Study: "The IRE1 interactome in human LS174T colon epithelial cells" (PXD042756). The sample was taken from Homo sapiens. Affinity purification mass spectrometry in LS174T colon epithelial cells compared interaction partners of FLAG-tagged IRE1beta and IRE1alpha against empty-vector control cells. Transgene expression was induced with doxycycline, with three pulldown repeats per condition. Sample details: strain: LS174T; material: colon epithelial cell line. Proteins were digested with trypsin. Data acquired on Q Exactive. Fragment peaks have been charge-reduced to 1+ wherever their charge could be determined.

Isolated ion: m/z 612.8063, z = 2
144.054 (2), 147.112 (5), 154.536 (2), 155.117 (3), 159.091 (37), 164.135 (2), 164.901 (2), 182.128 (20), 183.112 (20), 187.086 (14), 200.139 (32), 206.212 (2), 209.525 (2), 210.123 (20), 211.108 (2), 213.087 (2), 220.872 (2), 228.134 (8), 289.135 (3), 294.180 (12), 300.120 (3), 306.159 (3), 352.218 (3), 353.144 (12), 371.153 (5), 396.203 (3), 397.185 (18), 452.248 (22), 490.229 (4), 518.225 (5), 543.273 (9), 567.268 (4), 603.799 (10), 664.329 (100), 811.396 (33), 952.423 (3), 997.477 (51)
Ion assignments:
- 147.112: y1
- 294.180: y2
- 452.248: y4
- 567.268: y5
- 664.329: y6
- 811.396: y7
- 997.477: y8
- 228.134: b2
- 490.229: y8-H2O 2+
- 210.123: b2-H2O
- 211.108: b2-NH3
- 396.203: b3-H2O
- 397.185: b3-NH3
- 543.273: b4-H2O
- 200.139: a2
- 603.799: p-H2O 2+
- 213.087: int(PD)
- 300.120: int(PDS)
- 371.153: int(PDSA)
- 518.225: int(PDSAF)
- 159.091: immonium W
Suggested sequence: QVWFPDSAFK [99%]
Modifications: none | Explained intensity: 81% | Bonds covered: 7 of 9 | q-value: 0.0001 | Protein match: Acetyl-CoA carboxylase 1 (ACACA, Q13085) | Position in protein: 2016-2025 | Species: Homo sapiens | Precursor neutral mass: 1223.598 Da | Cleavage: one end was not made by the enzyme | Residues whose order the peaks leave open: Q1-V2, S7-A8